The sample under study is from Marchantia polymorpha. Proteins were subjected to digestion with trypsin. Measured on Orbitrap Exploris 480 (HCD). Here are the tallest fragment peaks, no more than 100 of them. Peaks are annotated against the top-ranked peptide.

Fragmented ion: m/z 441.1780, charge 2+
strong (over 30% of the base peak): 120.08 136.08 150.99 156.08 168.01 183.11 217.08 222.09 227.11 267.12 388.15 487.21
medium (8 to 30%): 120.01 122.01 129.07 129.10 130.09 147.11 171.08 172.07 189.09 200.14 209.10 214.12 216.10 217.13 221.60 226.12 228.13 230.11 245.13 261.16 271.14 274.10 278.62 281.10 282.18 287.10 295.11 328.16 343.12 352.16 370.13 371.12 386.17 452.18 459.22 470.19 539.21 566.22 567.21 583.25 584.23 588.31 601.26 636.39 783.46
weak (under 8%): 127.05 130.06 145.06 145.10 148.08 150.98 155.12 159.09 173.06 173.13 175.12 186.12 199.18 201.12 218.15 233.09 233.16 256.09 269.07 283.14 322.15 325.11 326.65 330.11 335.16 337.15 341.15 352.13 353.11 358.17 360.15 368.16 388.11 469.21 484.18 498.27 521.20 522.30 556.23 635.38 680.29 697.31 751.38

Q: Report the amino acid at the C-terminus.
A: C, cysteine.

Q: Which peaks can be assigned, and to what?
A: y1 +C(mmts) = 168.01; y2 +L = 281.10; b2 +TD = 217.08; b3 +G = 274.10; b4 +N = 388.15; b5 +V = 487.21; b6 +N = 601.26; b3-H2O = 256.09; b4-H2O = 370.13; b4-NH3 = 371.12; b5-H2O = 469.21; b5-NH3 = 470.19; b6-H2O = 583.25; b6-NH3 = 584.23; b7-NH3 = 697.31; a2 = 189.09; a4 = 360.15; a5 = 459.22; int. GNV = 271.14; int. DGN = 287.10; int. NVN = 328.16; int. DGNV = 386.17

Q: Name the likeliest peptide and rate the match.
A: TDGNVNLC(mmts), 0.99

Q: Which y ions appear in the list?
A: y1 and y2.